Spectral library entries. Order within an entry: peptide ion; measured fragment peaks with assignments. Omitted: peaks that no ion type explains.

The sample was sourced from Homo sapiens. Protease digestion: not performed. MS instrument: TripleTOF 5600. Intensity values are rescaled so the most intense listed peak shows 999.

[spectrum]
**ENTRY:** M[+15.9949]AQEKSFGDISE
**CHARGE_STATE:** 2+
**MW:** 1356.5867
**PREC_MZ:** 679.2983
|| m/z || intensidad || asignación ||
|| 148.0600 || 172 || y1 ||
|| 235.0940 || 712 || y2 ||
|| 347.1440 || 186 || b3 ||
|| 407.1560 || 66 || int SFGD ||
|| 476.1810 || 251 || b4 ||
|| 497.2240 || 56 || y9-18^2 ||
|| 502.2060 || 71 || y5-18 ||
|| 505.7180 || 423 || b9^2 ||
|| 562.2560 || 85 || b10^2 ||
|| 667.2910 || 118 || y6 ||
|| 691.3120 || 119 || b6 ||
|| 838.3910 || 125 || b7 ||
|| 882.4200 || 126 || y8 ||
|| 895.4030 || 127 || b8 ||
|| 992.4060 || 151 || b9-18 ||
|| 1010.4260 || 999 || b9 ||
|| 1011.4820 || 131 || y9 ||
|| 1122.4980 || 102 || y10-17 ||
|| 1123.5170 || 959 || b10 ||
|| 1139.5200 || 171 || y10 ||
|| 1192.5370 || 104 || b11-18 ||
|| 1210.5730 || 314 || y11 ||
P(correct): 99%